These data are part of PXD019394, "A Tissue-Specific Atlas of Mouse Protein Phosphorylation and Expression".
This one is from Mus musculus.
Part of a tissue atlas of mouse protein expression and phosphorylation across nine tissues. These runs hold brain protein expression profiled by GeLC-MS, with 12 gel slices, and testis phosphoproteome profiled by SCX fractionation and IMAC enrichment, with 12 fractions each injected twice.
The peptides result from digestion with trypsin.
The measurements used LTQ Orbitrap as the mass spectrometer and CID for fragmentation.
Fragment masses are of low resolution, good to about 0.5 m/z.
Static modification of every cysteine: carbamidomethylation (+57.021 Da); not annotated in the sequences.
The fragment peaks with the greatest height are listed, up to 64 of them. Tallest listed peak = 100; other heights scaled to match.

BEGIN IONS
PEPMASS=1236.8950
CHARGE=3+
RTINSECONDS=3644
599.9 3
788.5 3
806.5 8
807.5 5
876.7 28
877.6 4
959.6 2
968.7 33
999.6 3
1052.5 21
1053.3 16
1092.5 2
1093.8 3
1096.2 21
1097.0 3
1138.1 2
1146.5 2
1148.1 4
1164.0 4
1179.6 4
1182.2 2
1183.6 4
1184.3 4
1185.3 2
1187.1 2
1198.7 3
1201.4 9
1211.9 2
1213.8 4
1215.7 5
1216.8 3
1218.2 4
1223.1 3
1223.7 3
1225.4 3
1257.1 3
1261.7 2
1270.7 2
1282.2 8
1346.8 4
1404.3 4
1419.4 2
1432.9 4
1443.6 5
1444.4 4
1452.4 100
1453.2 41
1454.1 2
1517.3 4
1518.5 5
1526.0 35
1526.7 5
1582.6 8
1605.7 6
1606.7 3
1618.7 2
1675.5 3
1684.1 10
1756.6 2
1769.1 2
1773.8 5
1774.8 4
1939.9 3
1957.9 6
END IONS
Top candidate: DSLDDLFPNEDEQSPAPSPGGGDVAAQHGGYEIPAR
How sure: 90%
Not ruled out: none
Molecular formula: C158H234N44O60; Monoisotopic mass: 3707.6612 Da; Matched intensity: 60%; Backbone bonds with an ion: 9 of 35; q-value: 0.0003; Source protein: Kinesin light chain 2 (Klc2, O88448); Position in protein: 161-196; Measured neutral mass: 3707.663 Da
Explained peaks:
- 1198.7: y11
- 599.9: y11^2+
- 876.7: y18^2+
- 968.7: y20^2+
- 1052.5: y22^2+
- 1096.2: y23^2+
- 1282.2: y26^2+
- 1452.4: y29^2+
- 1526.0: y30^2+
- 806.5: b7
- 1146.5: b10
- 1605.7: b14
- 1773.8: b16
- 1957.9: b18
- 1684.1: b33^2+
- 1939.9: b18-H2O
- 807.5: b7 M+1
- 1606.7: b14 M+1
- 1774.8: b16 M+1